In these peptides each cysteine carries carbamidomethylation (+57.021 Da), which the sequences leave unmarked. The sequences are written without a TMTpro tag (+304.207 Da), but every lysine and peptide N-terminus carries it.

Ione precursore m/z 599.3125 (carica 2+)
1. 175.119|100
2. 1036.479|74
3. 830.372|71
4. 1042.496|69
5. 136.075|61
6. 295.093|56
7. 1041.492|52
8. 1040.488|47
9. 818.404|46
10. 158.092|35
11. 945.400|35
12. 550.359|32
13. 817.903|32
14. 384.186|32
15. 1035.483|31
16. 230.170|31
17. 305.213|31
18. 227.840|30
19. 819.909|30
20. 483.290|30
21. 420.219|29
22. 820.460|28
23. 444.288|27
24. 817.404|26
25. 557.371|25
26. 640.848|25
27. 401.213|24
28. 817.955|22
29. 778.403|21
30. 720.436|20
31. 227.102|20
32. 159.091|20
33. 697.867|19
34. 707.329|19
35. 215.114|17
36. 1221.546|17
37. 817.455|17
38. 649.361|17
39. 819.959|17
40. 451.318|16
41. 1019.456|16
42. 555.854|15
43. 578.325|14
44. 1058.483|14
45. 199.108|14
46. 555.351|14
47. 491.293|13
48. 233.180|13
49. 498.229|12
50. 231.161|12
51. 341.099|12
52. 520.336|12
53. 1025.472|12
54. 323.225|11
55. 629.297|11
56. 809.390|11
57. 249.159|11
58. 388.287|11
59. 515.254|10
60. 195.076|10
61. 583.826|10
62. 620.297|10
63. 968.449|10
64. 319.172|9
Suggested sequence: WSAETSGR
Match confidence: very high
Modifications: only the fixed ones
Elemental formula: C45[13C]7H81N13[15N]2O17
Calculated monoisotopic mass: 1196.6110 Da
Mass error: -0.5 ppm
Share of listed intensity explained: 20%
Bonds covered: 6 of 7
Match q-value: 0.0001
Protein's organism: Homo sapiens
Ions assigned:
175.119  y1+
319.172  y3+
420.219  y4+
620.297  y6+
707.329  y7+
491.293  b1+
578.325  b2+
649.361  b3+
778.403  b4+
158.092  y1-NH3+
215.114  y2-NH3+
159.091  imm. W
305.213  intact tag

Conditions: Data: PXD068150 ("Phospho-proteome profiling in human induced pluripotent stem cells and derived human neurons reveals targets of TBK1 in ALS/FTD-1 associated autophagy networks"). Sample from Homo sapiens. The study identifies TBK1 phosphorylation targets linked to ALS/FTD by comparing isogenic induced pluripotent stem cell lines with different TBK1 genotypes, both as proliferating stem cells and as induced excitatory neurons. Samples were multiplexed with TMTpro 18-plex labels and analysed by phosphoproteomics normalised to protein abundance. Experimental condition: method: TMTpro 18-plex, Orbitrap HCD MS2. Cleaved with trypsin. Frag. method: HCD.